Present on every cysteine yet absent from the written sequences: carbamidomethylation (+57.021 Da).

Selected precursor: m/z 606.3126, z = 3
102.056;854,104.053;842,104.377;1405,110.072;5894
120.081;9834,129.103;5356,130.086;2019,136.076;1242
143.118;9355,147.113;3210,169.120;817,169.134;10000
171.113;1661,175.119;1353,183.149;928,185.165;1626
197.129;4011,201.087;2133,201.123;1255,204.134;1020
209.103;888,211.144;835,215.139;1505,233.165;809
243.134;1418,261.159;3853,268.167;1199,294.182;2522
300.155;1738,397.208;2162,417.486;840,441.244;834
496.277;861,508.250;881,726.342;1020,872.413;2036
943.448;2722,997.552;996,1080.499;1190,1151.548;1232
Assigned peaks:
- 147.113: y_1
- 294.182: y_2
- 441.244: y_3
- 872.413: y_7
- 943.448: y_8
- 1080.499: y_9
- 1151.548: y_10
- 171.113: b_2
- 268.167: b_3
- 129.103: y_1-H2O
- 130.086: y_1-NH3
- 143.118: a_2
- 169.134: internal PV-CO
- 183.149: internal IP-CO
- 197.129: internal PV
- 201.087: internal AE
- 209.103: internal AH
- 211.144: internal IP
- 300.155: internal VAE
- 397.208: internal PVAE
- 496.277: internal PVAEV
- 102.056: imm. E
- 110.072: imm. H
- 120.081: imm. F
Best hit: GIPVAEVAHASTENFFK, confident, 99%
PTMs: none | Molecular formula: C83H125N21O25 | Precursor mass error: +0.2 ppm | Explained intensity: 78% | Cleavages seen: 9 of 16 | Taxon: Bordetella bronchiseptica | Order not shown by the fragments: G1-I2, V4-V7, S11-N14

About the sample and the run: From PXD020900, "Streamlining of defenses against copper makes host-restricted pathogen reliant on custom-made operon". Species: Bordetella bronchiseptica. Sample details: material: cells; medium: Stainer-Scholte medium. The peptides result from digestion with trypsin. Instrument of acquisition: Q Exactive.